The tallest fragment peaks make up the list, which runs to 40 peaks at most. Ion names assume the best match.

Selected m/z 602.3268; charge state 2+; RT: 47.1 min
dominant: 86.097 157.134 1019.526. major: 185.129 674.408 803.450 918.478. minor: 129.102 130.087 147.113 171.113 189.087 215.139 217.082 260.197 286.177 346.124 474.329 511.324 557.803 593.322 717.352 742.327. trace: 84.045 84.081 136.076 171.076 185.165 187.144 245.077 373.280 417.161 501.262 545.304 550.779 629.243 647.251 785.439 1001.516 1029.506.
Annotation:
y(1) 147.113
y(2) 260.197
y(3) 373.280
y(4) 474.329
y(6) 674.408
y(7) 803.450
y(8) 918.478
y(9) 1019.526
b(2) 185.129
b(3) 286.177
y(1)-H2O 129.102
y(1)-NH3 130.087
y(7)-H2O 785.439
y(9)-H2O 1001.516
y(9)-H2O^2 501.262
y(10)-H2O^2 557.803
a(2) 157.134
precursor-H2O^2 593.322
internal LT-CO 187.144
internal TD-CO 189.087
internal LT 215.139
internal TD 217.082
internal DE 245.077
internal TDE 346.124
internal TDEA 417.161
immonium E-H2O 84.045
immonium K-NH3 84.081
immonium L/I 86.097
Best candidate: ALTDEAETLLK
Confidence: almost certain, 99%
Close rivals: none
Theoretical neutral mass: 1202.6394 Da; Precursor error: -0.3 ppm; Intensity explained: 91%; Cleavages seen: 8 of 10; Organism: Synechocystis sp.; Order not fixed by the main ion series: A1-L2, A6-E7

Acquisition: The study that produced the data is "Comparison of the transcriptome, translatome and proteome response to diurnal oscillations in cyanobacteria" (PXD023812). The sample comes from Synechocystis sp. PCC 6803 substr. GT-I. Conditions of this sample: strain: PCC 6803 substrain GT-I; material: cells; medium: BG-11; setting: turbidostat photobioreactor, artificial day-night light regime, 7% CO2. Protease: trypsin. The spectra come from Q Exactive HF, and fragmentation was by HCD.